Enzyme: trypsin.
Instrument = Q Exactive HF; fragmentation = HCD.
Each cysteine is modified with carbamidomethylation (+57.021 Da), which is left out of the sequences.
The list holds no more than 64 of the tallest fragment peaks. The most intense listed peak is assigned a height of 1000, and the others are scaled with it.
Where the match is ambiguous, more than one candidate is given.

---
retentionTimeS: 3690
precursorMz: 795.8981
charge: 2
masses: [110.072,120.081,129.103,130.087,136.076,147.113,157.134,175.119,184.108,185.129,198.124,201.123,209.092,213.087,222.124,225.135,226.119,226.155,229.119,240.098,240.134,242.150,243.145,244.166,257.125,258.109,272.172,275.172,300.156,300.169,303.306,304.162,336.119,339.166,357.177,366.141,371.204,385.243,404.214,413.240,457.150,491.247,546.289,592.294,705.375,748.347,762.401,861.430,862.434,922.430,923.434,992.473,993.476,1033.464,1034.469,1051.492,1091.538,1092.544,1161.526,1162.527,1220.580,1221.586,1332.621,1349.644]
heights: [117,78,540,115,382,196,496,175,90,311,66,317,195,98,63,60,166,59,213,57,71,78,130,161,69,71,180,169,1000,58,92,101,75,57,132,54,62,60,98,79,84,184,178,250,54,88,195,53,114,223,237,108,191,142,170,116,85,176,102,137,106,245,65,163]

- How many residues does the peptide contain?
  Its length is 15 residues.

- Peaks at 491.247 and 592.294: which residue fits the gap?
  Peak-to-peak difference 101.047; matches threonine (T), residue mass 101.048.

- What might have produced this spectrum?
  ALDLQQCGLTSEGAK, 99%

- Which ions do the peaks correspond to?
  y1-H2O (129.103) | y1-NH3 (130.087) | y1 (147.113) | a2 (157.134) | b2 (185.129) | y2-NH3 (201.123) | internal EGA-H2O (240.098) | internal EGA (258.109) | y3 (275.172) | b3 (300.156) | internal DLQ (357.177) | a4 (385.243) | y4 (404.214) | b4 (413.240) | y5 (491.247) | y6 (592.294) | y7 (705.375) | y8 (762.401) | y9 (922.430) | y9+i (923.434) | y10-NH3 (1033.464) | y10-NH3+i (1034.469) | y11-NH3 (1161.526) | y11-NH3+i (1162.527)

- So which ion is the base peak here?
  Peak at m/z 300.156, assigned b3: the first 3 residues (ALD), charge 1+.